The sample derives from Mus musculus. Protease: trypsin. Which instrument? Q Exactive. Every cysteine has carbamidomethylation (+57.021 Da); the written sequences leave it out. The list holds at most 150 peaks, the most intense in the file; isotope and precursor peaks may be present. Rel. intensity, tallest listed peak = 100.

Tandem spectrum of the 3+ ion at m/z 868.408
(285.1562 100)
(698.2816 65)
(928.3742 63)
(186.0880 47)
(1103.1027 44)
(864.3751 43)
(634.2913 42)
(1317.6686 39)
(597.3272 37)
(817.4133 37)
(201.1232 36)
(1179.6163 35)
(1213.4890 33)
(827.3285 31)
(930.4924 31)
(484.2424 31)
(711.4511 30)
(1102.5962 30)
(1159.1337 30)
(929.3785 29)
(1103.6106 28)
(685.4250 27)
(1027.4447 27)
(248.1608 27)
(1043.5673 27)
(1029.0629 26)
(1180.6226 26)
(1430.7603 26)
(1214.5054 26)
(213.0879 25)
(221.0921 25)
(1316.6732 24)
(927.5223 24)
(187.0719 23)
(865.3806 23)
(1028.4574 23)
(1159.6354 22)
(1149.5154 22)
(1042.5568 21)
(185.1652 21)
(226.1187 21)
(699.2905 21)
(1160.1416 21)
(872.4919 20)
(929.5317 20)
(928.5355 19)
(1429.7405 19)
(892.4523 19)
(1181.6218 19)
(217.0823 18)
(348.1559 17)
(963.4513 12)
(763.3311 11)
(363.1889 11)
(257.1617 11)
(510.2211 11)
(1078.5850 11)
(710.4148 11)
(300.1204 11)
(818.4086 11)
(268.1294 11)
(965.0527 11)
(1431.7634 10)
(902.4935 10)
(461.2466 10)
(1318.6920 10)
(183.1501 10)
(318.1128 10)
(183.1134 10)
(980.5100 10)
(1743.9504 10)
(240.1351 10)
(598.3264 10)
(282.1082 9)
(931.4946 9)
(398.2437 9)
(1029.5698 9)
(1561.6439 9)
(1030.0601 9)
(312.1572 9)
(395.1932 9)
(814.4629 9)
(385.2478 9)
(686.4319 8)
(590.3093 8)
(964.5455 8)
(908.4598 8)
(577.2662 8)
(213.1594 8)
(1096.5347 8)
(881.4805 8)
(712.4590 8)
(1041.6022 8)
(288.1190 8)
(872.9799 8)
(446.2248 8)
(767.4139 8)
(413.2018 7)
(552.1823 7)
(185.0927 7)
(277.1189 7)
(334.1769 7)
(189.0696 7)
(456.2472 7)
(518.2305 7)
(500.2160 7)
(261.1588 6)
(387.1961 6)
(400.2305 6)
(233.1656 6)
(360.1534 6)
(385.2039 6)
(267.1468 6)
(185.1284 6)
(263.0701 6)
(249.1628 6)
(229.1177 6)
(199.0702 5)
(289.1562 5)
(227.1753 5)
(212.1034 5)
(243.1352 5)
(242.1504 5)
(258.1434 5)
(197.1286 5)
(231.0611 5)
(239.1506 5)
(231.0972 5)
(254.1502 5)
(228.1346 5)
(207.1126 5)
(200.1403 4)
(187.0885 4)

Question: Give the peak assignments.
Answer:
ion	m/z
y2 +TK	248.16
y3 +D	363.19
y4 +M(ox)	510.22
y6 +GM	698.28
y7 +E	827.33
y8 +T	928.37
y9 +V	1027.44
b2 +YG	221.09
b3 +L	334.18
b8	817.41
b9 +I	930.49
b10 +L	1043.57
y4-CH4SO	446.22
y5-CH4SO	577.27
y6-CH4SO	634.29
y7-CH4SO	763.33
y8-CH4SO	864.38
y9-CH4SO	963.45
y11-CH4SO	1149.52
a9	902.49
internal-PDS-H2O	282.11
internal-TEG	288.12
internal-PDS	300.12
internal-EMG	318.11
internal-SLAI	385.25
internal-LPDS	413.20
internal-PDSLA	484.24
internal-PDSLAI	597.33
y2 iso1	249.16
internal-PDSLAI iso1	598.33
y6 iso1	699.29
y8-CH4SO iso1	865.38
y8 iso1	929.38
b9 iso1	931.49

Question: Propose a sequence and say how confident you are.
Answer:
* YGLPDSLAILSEMGEVTEGMM(ox)DTK (0.95)
Likely also present: NAVLFEAISLIIHHDSEPNLLVR [z=3] - b2 186.09, b3 285.16, y6 711.45, y8 927.52, y9 1042.56, y10 1179.62, y11 1316.67